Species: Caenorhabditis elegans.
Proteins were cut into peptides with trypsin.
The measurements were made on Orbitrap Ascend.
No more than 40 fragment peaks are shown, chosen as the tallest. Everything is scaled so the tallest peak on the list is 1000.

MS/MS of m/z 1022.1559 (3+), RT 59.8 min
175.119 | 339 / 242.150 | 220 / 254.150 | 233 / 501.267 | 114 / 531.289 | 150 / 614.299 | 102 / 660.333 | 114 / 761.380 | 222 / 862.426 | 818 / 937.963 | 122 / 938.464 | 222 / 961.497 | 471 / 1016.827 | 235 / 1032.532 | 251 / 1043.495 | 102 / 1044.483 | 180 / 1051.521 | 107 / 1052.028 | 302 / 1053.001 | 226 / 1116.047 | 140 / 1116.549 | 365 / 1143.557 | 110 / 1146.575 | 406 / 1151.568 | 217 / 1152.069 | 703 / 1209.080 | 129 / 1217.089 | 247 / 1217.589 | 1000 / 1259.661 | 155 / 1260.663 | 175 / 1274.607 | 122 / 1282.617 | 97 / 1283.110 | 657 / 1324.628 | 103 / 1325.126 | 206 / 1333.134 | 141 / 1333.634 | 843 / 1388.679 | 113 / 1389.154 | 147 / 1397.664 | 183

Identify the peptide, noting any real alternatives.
{"GTLQTMMAENIRDNTELNAVTTELQDR": "99%"}

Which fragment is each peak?
ion	m/z
y7	862.43
y8	961.50
y10	1146.58
y19(2+)+i	1116.55
y1	175.12
y9	1032.53
y21(2+)	1217.09
b3-H2O	254.15
y6	761.38
y16(2+)+i	938.46
int(LQ)	242.15
y20(2+)	1151.57
y23-NH3(2+)+i	1325.13
y11+i	1260.66
y11	1259.66
y4	531.29
y23(2+)	1333.13
y19(2+)	1116.05
y16(2+)	937.96
b5	501.27
y5	660.33
y18(2+)	1051.52
y23-NH3(2+)	1324.63
b19-H2O(2+)	1043.50
b6-H2O	614.30
y22(2+)	1282.62

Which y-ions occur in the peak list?
y1, y4, y5, y6, y7, y8, y9, y10, y11, y16, y18, y19, y20, y21, y22 and y23.

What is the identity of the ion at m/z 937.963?
m/z 937.963, ion y16(2+), the last 16 residues (RDNTELNAVTTELQDR), charge 2+.

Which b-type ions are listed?
b5.

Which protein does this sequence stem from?
Chromosome condensation protein dpy-27 (dpy-27, P48996), residues 534 to 560.